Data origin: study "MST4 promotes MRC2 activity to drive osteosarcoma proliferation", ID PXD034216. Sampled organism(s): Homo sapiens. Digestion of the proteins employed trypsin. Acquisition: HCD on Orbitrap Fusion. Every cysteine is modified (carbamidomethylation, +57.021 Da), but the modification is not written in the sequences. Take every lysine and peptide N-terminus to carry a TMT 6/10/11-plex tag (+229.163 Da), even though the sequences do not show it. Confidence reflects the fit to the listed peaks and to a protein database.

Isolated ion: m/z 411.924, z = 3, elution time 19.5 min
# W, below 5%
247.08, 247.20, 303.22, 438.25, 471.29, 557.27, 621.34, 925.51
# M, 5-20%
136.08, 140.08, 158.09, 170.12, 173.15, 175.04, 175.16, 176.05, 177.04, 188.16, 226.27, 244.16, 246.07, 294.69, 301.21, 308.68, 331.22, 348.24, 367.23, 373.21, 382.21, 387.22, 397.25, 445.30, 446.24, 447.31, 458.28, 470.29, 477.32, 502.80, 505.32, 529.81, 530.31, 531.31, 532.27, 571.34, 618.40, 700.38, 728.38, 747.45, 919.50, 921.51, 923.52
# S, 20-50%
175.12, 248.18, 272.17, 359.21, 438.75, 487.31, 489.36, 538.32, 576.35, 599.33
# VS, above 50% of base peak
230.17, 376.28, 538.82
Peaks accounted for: 230.17 -> tag ion, 308.68 -> y4-H2O++, 376.28 -> y1, 487.31 -> b3, 530.31 -> y3-NH3, 747.45 -> y5
Plausible peptides:
1. SIGLSNGK, 75%